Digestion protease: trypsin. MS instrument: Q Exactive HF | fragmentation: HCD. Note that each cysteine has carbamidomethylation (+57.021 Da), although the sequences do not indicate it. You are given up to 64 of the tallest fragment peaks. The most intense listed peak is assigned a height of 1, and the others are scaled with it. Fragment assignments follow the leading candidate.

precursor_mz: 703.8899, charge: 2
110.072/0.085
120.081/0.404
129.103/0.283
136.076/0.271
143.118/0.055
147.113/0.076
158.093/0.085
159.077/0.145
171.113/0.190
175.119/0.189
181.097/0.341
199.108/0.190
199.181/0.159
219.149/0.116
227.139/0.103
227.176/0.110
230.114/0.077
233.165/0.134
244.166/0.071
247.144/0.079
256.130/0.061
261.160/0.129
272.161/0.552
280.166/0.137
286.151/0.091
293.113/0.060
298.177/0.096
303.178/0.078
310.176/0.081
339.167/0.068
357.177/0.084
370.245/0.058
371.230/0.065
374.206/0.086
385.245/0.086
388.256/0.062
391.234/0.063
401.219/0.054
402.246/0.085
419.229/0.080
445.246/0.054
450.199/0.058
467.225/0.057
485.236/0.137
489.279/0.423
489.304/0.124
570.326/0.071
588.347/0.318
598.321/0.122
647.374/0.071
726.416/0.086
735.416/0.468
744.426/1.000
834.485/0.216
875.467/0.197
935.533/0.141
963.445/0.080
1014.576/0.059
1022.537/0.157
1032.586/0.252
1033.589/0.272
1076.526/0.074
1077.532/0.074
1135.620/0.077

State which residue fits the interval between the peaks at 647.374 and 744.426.
Gap: 97.052 | Match: proline (P) | Residue mass: 97.053

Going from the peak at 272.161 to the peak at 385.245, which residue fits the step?
The match is leucine or isoleucine (L/I): gap 113.084, residue mass 113.084.

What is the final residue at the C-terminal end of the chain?
Lysine, symbol K.

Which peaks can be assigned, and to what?
147.113 -> y1 +K; 388.256 -> y3 +QL; 489.304 -> y4 +T; 647.374 -> y6 +GT; 744.426 -> y7 +P; 875.467 -> y8 +M; 1022.537 -> y9 +F; 1135.620 -> y10 +I; 159.077 -> b2 +TG; 272.161 -> b3 +I; 385.245 -> b4 +I; 129.103 -> y1-18; 370.245 -> y3-18; 371.230 -> y3-17; 726.416 -> y7-18; 244.166 -> a3; 256.130 -> internal PGT; 357.177 -> internal PGTT; 485.236 -> internal PGTTQ; 598.321 -> internal PGTTQL; 120.081 -> immonium F

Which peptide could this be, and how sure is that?
- TGIIFMPGTTQLK (prob. 99%)
Probably mixed in: IKAEYEGDGIPTVFVSVAGR (3+), giving 175.119 -> y1; 303.178 -> y3; 402.246 -> y4; 489.279 -> y5; 588.347 -> y6; 735.416 -> y7; 834.485 -> y8; 935.533 -> y9; 963.445 -> b9; 1032.586 -> y10; 1076.526 -> b10